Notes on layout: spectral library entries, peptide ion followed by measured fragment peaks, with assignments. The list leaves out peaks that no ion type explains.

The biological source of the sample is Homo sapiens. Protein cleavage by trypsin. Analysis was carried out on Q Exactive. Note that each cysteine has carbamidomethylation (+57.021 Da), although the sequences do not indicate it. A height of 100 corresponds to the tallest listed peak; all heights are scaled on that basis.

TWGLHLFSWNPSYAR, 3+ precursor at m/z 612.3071
159.091 42 imm(W)
175.119 16 y1
260.138 20 a2
297.156 26 y5^2+
308.171 14 internal-GLH
409.221 14 y3
496.252 24 y4
593.304 100 y5
595.300 15 b5
707.349 18 y6
Chance of being right: 99%

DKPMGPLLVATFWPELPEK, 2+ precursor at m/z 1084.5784
159.092 10 imm(W)
211.144 6 internal-PL
226.118 9 b2-H2O
227.102 26 b2-NH3
286.120 8 internal-PMG
340.187 11 internal-PEL
355.197 7 y3-H2O
373.208 100 y3
486.292 24 y4
496.260 12 internal-PMGPL
609.344 21 internal-PMGPLL
712.388 56 y6
852.470 12 b8
898.467 21 y7
951.533 12 b9
963.018 21 y17^2+
1022.570 6 b10
1045.540 9 y8
1146.583 13 y9
1217.619 29 y10
1270.685 12 b12
1316.692 26 y11
1429.773 14 y12
1456.761 18 b13
1639.906 14 y14
1696.934 15 y15
1795.946 9 b16
Chance of being right: 99%